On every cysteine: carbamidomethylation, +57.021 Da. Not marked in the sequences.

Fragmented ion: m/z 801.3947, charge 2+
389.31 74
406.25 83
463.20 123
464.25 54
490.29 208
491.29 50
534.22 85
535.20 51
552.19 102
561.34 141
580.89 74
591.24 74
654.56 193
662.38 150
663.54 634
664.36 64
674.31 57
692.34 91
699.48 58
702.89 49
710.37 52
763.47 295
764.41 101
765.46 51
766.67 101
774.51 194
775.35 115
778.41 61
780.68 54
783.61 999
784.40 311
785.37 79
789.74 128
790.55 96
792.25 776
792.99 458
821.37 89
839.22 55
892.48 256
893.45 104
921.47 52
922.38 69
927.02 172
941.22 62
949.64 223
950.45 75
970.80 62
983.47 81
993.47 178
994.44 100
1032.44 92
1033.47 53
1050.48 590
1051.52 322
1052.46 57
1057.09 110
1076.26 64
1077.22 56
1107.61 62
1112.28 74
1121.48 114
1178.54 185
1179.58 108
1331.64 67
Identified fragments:
- y3, 389.31
- y4, 490.29
- y5, 561.34
- y6, 662.38
- y7, 763.47
- y8, 892.48
- y9, 993.47
- y10, 1050.48
- y11, 1121.48
- y12, 1178.54
- y13^2, 663.54
- b5, 552.19
- b7, 710.37
- b8, 839.22
- y10-H2O, 1032.44
- b3-H2O, 406.25
- b4-H2O, 463.20
- b5-H2O, 534.22
- b6-H2O, 591.24
- b7-H2O, 692.34
- b8-H2O, 821.37
- b9-H2O, 922.38
- precursor-H2O^2, 792.25
- y4+i, 491.29
- y7+i, 764.41
- y8+i, 893.45
- y9+i, 994.44
- y10+i, 1051.52
- y12+i, 1179.58
Likeliest peptide: EFFGAGTETTATTLR - secure
Modified residues: none | Chemical formula: C70H108N18O25 | Precursor error: +1.0 ppm | Explained intensity: 54% | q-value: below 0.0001 | Stretches of unproven order: E1-F2, T13-R15

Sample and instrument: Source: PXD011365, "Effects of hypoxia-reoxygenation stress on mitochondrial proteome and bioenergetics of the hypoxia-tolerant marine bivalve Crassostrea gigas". Sampled organism(s): Magallana gigas. Experimental condition: material: gill mitochondria; extract: phosphoprotein-enriched mitochondrial proteins. Digestion enzyme: trypsin. Fragments were measured at unit resolution, so match them within 0.5 m/z.